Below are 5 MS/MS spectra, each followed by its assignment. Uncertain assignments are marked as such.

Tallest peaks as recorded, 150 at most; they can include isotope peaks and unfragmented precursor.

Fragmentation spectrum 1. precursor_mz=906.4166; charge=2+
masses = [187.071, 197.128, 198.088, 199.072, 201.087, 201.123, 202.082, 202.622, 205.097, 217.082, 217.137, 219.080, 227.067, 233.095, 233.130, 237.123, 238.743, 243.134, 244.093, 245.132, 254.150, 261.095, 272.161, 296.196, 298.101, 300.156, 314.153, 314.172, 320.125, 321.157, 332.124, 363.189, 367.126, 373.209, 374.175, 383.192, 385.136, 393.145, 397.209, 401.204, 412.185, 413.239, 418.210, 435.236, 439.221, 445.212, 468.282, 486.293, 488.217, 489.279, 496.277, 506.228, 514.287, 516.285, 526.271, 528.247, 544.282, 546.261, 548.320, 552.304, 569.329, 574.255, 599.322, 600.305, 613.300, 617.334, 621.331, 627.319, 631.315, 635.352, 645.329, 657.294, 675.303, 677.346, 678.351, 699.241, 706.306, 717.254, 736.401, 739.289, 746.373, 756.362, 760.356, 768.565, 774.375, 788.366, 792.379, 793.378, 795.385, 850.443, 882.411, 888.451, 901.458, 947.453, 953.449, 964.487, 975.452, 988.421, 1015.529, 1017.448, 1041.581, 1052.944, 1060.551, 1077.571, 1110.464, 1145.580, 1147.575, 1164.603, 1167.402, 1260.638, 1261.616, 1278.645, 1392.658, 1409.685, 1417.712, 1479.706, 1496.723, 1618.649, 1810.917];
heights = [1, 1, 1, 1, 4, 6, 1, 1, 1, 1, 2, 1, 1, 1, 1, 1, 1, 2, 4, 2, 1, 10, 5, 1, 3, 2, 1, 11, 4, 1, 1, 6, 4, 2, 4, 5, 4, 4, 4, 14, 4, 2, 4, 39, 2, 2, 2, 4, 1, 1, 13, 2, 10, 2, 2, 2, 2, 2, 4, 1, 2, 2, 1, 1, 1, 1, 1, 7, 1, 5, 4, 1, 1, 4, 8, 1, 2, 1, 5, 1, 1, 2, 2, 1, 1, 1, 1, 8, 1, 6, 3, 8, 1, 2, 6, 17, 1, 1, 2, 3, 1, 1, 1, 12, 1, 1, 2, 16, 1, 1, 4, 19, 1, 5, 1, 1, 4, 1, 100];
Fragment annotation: 435.24 y3, 548.32 y4, 635.35 y5, 736.40 y6, 850.44 y7, 964.49 y8, 1077.57 y9, 1164.60 y10, 1278.65 y11, 1409.69 y12, 1496.72 y13, 187.07 b2, 321.16 y2-17, 418.21 y3-17, 947.45 y8-17, 1060.55 y9-17, 1147.58 y10-17, 1260.64 y11-18, 1261.62 y11-17, 631.32 y11-17^2+, 1392.66 y12-17, 298.10 b3-18, 385.14 b4-18, 717.25 b7-18
What it could be:
#1 EGESMNSLNNTSIPYR (near certain)
Bonds covered: 12 of 15
Source protein: Protein SGM1 (SGM1, P47166)
Order taken from the database: E1-G2, P14-R16

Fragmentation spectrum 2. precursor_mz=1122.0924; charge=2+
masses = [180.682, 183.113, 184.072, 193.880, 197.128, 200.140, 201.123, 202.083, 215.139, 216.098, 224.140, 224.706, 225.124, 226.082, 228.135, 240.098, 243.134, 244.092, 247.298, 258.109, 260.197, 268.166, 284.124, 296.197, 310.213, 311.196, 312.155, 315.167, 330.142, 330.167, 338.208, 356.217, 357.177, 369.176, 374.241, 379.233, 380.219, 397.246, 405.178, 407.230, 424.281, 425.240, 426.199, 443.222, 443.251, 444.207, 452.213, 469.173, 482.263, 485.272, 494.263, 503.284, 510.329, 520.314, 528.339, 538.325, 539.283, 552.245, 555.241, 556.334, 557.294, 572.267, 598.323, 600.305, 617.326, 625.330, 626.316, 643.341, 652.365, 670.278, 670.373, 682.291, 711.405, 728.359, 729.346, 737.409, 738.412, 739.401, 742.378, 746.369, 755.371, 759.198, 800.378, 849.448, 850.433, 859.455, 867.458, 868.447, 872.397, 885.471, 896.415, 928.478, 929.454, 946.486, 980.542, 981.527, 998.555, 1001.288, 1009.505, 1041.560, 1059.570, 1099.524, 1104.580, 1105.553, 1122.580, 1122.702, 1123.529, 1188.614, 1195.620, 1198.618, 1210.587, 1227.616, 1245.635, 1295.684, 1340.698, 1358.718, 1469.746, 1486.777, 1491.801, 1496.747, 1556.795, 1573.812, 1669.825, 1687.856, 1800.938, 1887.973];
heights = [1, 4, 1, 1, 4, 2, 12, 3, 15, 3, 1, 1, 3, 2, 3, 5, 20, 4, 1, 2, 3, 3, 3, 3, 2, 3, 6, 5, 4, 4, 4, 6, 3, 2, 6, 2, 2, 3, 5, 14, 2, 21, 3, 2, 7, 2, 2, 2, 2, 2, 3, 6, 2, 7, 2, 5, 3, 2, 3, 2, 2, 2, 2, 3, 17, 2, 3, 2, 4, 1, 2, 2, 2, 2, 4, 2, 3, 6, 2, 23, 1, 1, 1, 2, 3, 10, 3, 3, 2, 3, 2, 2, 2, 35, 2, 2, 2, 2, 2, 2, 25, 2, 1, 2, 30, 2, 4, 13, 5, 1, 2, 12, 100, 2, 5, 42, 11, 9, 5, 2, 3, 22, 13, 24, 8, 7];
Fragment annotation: 260.20 y2, 374.24 y3, 503.28 y4, 617.33 y5, 746.37 y6, 859.46 y7, 946.49 y8, 1059.57 y9, 1188.61 y10, 1245.64 y11, 1358.72 y12, 1486.78 y13, 1573.81 y14, 1687.86 y15, 1800.94 y16, 1887.97 y17, 243.13 b2, 356.22 b3, 443.25 b4, 556.33 b5, 670.37 b6, 885.47 b8, 998.56 b9, 485.27 y4-18, 600.31 y5-17, 728.36 y6-18, 729.35 y6-17, 928.48 y8-18, 929.45 y8-17, 1041.56 y9-18, 1227.62 y11-18, 1340.70 y12-18, 1469.75 y13-17, 1556.80 y14-17, 225.12 b2-18, 338.21 b3-18, 425.24 b4-18, 538.33 b5-18, 652.37 b6-18, 739.40 b7-18, 867.46 b8-18, 868.45 b8-17, 980.54 b9-18, 981.53 b9-17, 215.14 a2, 528.34 a5, 183.11 int(LS-18), 184.07 int(NS-18), 200.14 int(LN-28), 201.12 int(LS), 202.08 int(NS), 216.10 int(SQ), 226.08 int(EN-18), 228.14 int(LN), 244.09 int(EN), 312.16 int(ELS-18), 315.17 int(SLN), 330.14 int(NSQ), 330.17 int(ELS), 357.18 int(IEN), 444.21 int(SIEN)
What it could be:
#1 ELLSLNSQIGELSIENENLK (near certain)
Bonds covered: 17 of 19
Source protein: Protein SPA2 (SPA2, P23201)
Order taken from the database: E1-L2, L19-K20

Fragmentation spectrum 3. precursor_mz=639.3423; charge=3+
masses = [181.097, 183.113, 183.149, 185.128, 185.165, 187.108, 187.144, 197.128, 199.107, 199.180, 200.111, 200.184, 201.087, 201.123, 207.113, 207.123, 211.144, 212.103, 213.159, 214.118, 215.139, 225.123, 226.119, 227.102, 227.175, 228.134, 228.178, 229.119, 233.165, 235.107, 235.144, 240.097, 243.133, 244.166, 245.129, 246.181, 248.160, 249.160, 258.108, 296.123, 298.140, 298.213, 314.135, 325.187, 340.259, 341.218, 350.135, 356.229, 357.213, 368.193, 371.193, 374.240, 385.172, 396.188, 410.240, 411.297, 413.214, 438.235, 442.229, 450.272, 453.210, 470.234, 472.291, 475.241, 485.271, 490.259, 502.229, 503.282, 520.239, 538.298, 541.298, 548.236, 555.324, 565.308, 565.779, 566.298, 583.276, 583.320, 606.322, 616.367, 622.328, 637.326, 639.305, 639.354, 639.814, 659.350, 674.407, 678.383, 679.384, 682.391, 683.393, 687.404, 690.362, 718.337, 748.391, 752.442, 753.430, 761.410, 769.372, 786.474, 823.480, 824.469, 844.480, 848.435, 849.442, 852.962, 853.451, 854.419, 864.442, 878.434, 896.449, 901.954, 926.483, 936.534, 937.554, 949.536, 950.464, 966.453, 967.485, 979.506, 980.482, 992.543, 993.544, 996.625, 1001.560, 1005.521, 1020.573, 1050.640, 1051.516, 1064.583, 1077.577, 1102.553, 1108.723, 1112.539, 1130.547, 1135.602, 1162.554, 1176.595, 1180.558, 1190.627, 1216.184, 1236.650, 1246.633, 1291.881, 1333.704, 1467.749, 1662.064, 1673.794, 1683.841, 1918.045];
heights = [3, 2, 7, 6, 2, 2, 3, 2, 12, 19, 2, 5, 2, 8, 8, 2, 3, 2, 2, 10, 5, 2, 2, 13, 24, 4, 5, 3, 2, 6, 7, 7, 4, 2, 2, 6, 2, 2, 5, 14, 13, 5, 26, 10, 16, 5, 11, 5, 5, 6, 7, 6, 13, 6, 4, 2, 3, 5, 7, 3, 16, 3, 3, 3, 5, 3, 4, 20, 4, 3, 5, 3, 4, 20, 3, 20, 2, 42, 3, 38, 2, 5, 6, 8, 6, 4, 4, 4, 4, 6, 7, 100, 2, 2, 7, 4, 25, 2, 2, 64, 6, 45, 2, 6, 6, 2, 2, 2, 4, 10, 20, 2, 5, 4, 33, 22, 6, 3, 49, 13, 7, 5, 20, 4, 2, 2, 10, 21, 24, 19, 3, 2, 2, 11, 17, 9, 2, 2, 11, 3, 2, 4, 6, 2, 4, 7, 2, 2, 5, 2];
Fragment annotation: 246.18 y2, 374.24 y3, 503.28 y4, 616.37 y5, 687.40 y6, 786.47 y7, 949.54 y8, 1020.57 y9, 1135.60 y10, 1236.65 y11, 1333.70 y12, 413.21 b4, 470.23 b5, 583.32 b6, 896.45 b9, 967.49 b10, 1130.55 b11, 356.23 y3-18, 357.21 y3-17, 485.27 y4-18, 240.10 b2-17, 396.19 b4-17, 453.21 b5-17, 565.31 b6-18, 566.30 b6-17, 878.43 b9-18, 950.46 b10-17, 1112.54 b11-18, 555.32 a6, 1102.55 a11, 181.10 int(PT-18), 183.15 int(LP-28), 185.13 int(AI), 199.11 int(PT), 207.11 int(AY-28), 211.14 int(LP), 214.12 int(GVG), 215.14 int(IE-28), 225.12 int(IE-18), 228.13 int(QV), 235.11 int(AY), 243.13 int(IE), 258.11 int(EQ), 296.12 int(PTD-18), 314.14 int(PTD), 350.14 int(DAY), 371.19 int(IEQ), 385.17 int(PTDA), 442.23 int(AIEQ), 548.24 int(PTDAY), 200.11 int(PT) iso1
What it could be:
#1 QQGVGLPTDAYVAIEQVK (near certain)
Bonds covered: 13 of 17
Source protein: 26S proteasome regulatory subunit RPN8 (RPN8, Q08723)
Order taken from the database: Q1-V4, V17-K18

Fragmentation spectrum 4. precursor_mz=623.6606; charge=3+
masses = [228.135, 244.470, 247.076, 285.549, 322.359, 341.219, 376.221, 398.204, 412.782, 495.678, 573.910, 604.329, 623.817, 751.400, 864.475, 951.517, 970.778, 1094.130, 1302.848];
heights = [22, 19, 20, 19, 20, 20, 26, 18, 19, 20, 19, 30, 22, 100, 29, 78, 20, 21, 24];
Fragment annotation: 376.22 y4, 604.33 y6, 751.40 y7, 864.48 y8, 951.52 y9, 247.08 b2
What it could be:
#1 MDSLVSSVVSLFEVATGK (very likely)
Bonds covered: 6 of 17
Source protein: Glutamine-dependent NAD(+) synthetase (QNS1, P38795)
Order taken from the database: M1-D2, S3-V9, E13-V14, A15-K18

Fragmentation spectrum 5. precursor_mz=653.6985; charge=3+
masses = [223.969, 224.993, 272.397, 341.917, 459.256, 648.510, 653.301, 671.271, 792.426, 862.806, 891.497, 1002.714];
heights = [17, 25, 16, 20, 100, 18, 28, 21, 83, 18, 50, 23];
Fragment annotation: 459.26 y4, 792.43 y7, 891.50 y8
What it could be:
#1 NSIVEALIDIVSFVPQSK (toss-up)

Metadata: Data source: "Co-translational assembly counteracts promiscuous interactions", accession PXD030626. Origin (species): Saccharomyces cerevisiae. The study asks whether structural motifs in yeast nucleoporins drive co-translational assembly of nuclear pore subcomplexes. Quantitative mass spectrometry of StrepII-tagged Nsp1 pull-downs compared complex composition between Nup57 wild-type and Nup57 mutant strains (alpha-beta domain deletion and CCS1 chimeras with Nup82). The sample was digested using trypsin. These spectra were measured on Orbitrap Fusion Lumos. Where isotope peaks gave a fragment's charge, it was converted to its singly charged m/z.